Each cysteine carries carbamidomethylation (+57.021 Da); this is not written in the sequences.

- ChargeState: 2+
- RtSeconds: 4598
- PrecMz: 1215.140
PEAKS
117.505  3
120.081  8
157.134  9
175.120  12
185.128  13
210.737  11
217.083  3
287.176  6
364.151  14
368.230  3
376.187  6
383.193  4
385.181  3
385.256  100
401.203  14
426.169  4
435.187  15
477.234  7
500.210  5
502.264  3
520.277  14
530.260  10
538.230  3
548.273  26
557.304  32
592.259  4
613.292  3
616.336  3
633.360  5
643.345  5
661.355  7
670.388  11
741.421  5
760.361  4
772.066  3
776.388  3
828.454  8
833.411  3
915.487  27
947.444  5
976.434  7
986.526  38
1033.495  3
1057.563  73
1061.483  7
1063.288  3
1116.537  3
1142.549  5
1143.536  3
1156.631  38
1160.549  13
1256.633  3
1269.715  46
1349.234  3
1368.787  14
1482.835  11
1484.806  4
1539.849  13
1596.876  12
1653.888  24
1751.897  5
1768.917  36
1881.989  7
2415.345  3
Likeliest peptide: AITDFIDGGGNVLVAASSAIGDPLR
Est. probability: 0.99
Modified residues: none; Bond coverage: 20 of 24; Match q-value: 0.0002; Observed mass: 2428.265 Da
Annotated peaks: [(120.081, "imm F"), (157.134, "a2"), (175.120, "y1"), (185.128, "b2"), (217.083, "internal TD"), (364.151, "internal TDF"), (368.230, "y3-17"), (376.187, "internal DFI"), (383.193, "b4-18"), (385.256, "y3"), (401.203, "b4"), (477.234, "internal ITDF"), (520.277, "a5"), (530.260, "b5-18"), (548.273, "b5"), (557.304, "y5"), (633.360, "a6"), (643.345, "b6-18"), (661.355, "b6"), (670.388, "y6"), (741.421, "y7"), (776.388, "b7"), (828.454, "y8"), (833.411, "b8"), (915.487, "y9"), (947.444, "b10"), (986.526, "y10"), (1033.495, "a11"), (1057.563, "y11"), (1061.483, "b11"), (1142.549, "b12-18"), (1143.536, "b12-17"), (1156.631, "y12"), (1160.549, "b12"), (1269.715, "y13"), (1368.787, "y14"), (1482.835, "y15"), (1539.849, "y16"), (1596.876, "y17"), (1653.888, "y18"), (1751.897, "y19-17"), (1768.917, "y19"), (1881.989, "y20")]

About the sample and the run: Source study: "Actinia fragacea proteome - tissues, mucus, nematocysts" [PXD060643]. Biological source: Actinia fragacea. Experimental condition: extract: SDT buffer protein extract, trypsin digest. Protein cleavage by trypsin. Fragmentation was carried out by HCD, with Q Exactive HF as the instrument.